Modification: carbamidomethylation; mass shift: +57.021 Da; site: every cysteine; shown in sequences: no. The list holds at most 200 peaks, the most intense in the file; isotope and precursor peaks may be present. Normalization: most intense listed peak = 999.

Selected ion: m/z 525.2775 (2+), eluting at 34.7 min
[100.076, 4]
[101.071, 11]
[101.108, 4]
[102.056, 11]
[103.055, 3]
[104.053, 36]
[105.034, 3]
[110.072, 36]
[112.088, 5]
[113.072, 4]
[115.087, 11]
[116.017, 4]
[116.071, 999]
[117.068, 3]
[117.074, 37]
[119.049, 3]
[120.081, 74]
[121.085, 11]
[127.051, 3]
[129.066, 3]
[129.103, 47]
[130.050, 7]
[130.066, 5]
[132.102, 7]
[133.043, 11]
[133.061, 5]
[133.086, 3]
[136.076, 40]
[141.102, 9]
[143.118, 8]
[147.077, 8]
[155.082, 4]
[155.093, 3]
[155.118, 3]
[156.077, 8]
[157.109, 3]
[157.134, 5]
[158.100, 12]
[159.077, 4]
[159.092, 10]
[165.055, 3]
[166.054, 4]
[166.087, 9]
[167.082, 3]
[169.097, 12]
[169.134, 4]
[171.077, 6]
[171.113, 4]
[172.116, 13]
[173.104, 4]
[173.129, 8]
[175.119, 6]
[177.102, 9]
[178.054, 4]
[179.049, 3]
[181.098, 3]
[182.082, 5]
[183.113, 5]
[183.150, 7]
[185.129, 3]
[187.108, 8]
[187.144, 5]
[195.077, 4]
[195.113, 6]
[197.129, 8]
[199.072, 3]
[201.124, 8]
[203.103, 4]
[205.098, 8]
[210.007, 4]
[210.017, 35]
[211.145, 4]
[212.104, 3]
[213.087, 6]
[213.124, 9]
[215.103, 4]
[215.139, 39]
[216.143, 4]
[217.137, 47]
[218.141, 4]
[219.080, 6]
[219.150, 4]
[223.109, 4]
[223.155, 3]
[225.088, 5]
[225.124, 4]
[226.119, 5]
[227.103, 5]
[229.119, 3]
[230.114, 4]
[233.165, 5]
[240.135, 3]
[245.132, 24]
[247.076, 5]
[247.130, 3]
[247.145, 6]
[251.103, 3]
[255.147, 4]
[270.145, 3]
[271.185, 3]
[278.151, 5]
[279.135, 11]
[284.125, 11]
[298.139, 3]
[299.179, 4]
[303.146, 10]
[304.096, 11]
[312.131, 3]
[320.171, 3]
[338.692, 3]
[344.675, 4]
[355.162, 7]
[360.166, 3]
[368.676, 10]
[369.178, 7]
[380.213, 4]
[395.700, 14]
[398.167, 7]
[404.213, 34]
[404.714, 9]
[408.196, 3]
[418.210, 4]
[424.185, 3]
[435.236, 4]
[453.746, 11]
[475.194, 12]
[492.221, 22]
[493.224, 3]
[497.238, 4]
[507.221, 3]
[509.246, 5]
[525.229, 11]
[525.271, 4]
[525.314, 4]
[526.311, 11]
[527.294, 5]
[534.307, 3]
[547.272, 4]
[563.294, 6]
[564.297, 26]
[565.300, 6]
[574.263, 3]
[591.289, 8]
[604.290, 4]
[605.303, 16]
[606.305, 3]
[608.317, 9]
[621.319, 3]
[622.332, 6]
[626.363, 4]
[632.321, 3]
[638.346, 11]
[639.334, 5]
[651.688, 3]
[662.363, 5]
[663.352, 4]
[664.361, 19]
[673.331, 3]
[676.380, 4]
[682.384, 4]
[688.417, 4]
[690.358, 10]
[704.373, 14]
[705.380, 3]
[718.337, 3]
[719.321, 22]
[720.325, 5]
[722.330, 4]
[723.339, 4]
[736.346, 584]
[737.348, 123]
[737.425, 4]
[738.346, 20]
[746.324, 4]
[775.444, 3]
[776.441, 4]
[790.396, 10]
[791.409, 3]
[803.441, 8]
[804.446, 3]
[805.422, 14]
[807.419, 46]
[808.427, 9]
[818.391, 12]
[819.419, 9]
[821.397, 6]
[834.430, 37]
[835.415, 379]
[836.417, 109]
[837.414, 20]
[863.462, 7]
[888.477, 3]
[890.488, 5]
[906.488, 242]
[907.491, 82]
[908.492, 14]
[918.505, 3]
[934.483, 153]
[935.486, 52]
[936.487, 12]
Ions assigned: 116.07 = y1 +P | 215.14 = y2 +V | 805.42 = y7 | 918.51 = y8 +L | 245.13 = b2 +ML | 408.20 = b3 +Y | 564.30 = b4 +R | 621.32 = b5 +G | 736.35 = b6 +D | 368.68 = b6^2 | 835.42 = b7 +V | 418.21 = b7^2 | 934.48 = b8 +V | 197.13 = y2-18 | 547.27 = b4-17 | 604.29 = b5-17 | 718.34 = b6-18 | 719.32 = b6-17 | 360.17 = b6-17^2 | 818.39 = b7-17 | 217.14 = a2 | 807.42 = a7 | 906.49 = a8 | 187.11 = DV-28 internal | 215.10 = DV internal | 320.17 = YR internal | 492.22 = YRGD internal | 104.05 = imm(M) | 112.09 = imm(R-17) | 136.08 = imm(Y) | 117.07 = y1 iso1 | 216.14 = y2 iso1 | 218.14 = a2 iso1 | 369.18 = b6^2 iso1 | 493.22 = YRGD internal iso1 | 565.30 = b4 iso1 | 720.33 = b6-17 iso1 | 737.35 = b6 iso1 | 738.35 = b6 iso2 | 808.43 = a7 iso1 | 836.42 = b7 iso1 | 837.41 = b7 iso2 | 907.49 = a8 iso1 | 908.49 = a8 iso2 | 935.49 = b8 iso1 | 936.49 = b8 iso2
Likeliest peptide: MLYRGDVVP, probability 0.99
Formula: C47H76N12O13S
Precursor error: +2.8 ppm
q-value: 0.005

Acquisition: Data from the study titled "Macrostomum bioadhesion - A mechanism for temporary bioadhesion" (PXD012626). Source organism: Macrostomum lignano. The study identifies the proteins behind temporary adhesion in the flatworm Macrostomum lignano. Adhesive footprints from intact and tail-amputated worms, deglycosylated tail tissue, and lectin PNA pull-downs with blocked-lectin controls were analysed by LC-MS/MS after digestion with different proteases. Sample conditions: strain: DV1; material: tail tissue; extract: deglycosylated. Enzymatic digestion was performed using Lys-N. Data were collected with HCD fragmentation on Q Exactive.